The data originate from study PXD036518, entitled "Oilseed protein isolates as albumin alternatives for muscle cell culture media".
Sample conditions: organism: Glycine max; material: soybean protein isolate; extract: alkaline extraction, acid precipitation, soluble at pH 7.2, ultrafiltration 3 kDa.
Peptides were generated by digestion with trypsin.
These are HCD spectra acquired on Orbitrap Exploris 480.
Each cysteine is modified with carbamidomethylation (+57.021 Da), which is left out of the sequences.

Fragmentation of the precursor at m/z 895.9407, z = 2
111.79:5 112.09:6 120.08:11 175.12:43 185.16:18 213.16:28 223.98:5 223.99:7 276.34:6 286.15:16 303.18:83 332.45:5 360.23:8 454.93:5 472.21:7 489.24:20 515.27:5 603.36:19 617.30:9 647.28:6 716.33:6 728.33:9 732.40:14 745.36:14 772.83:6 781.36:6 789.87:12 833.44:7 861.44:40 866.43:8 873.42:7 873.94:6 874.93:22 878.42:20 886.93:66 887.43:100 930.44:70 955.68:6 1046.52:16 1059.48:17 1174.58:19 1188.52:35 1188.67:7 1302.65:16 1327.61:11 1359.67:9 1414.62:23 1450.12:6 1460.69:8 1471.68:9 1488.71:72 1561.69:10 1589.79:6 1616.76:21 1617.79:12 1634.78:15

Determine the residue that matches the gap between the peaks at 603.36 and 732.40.
With a residue mass of 129.04, glutamate (E) matches the gap of 129.04.

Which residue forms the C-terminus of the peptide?
Arginine (R)

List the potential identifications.
#1 VLFSREEGQQQGEQR - 99%

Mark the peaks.
175.12 = y1, 303.18 = y2, 489.24 = y4, 617.30 = y5, 745.36 = y6, 930.44 = y8, 1059.48 = y9, 1188.52 = y10, 716.33 = y12^2+, 789.87 = y13^2+, 213.16 = b2, 360.23 = b3, 603.36 = b5, 732.40 = b6, 861.44 = b7, 1046.52 = b9, 1174.58 = b10, 1302.65 = b11, 1359.67 = b12, 1488.71 = b13, 1616.76 = b14, 286.15 = y2-NH3, 472.21 = y4-NH3, 728.33 = y6-NH3, 1327.61 = y11-NH3, 1414.62 = y12-NH3, 1561.69 = y13-NH3, 781.36 = y13-NH3^2+, 1471.68 = b13-NH3, 185.16 = a2, 886.93 = precursor-H2O^2+, 887.43 = precursor-NH3^2+, 112.09 = imm R-NH3, 120.08 = imm F

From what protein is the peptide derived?
Beta-conglycinin alpha subunit 1 (CG-3, P0DO16, Glycine max), residues 356 to 370; it is shared, with other genes numbering 5.

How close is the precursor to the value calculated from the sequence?
The theoretical value, m/z 895.9426, yields a relative error of -2.2 ppm.

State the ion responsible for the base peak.
For m/z 887.43, the assignment is precursor-NH3^2+: the whole peptide after loss of ammonia.